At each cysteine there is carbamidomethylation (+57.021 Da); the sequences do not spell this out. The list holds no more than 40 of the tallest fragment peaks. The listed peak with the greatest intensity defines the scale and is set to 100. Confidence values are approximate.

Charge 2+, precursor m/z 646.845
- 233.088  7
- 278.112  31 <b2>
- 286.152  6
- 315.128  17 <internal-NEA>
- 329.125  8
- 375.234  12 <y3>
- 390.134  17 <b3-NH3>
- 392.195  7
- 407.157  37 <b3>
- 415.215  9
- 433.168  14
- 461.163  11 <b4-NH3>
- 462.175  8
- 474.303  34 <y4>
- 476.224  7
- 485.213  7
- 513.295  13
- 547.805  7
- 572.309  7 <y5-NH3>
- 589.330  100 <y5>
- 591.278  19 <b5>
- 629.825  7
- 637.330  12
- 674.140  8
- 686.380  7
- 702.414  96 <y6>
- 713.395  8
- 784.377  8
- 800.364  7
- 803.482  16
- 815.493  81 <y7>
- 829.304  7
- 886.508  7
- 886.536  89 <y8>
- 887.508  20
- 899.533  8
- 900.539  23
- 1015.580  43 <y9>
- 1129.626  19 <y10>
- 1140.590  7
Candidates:
  YNEALIDVSLR 99%
Mods: none; Formula: C57H93N15O19; Explained intensity: 72%; Cleavages seen: 8 of 10; From protein: Probable lysophospholipase 2 (plb2, Q9UTH5); Position in protein: 345-355; Precursor neutral mass: 1291.675 Da; Stretches of unproven order: S9-R11

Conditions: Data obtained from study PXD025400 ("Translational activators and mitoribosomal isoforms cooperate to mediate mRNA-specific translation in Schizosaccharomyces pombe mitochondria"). Taxon: Schizosaccharomyces pombe 927. Sample details: material: mitochondria; extract: anti-cMyc immunoprecipitate. The peptides result from digestion with trypsin. Acquisition instrument: timsTOF Pro.